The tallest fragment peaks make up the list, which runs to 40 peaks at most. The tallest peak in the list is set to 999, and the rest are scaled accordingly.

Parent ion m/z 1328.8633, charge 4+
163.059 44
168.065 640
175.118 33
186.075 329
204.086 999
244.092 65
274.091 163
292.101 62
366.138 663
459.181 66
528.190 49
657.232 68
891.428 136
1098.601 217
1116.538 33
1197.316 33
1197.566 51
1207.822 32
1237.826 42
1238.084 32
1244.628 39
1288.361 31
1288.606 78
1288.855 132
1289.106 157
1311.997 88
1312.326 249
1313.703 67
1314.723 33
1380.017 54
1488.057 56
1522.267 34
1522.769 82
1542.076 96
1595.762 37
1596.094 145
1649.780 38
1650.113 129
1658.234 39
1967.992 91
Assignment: not identified
Observed mass: 5311.424 Da

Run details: Peptides were generated by digestion with trypsin. These are HCD spectra.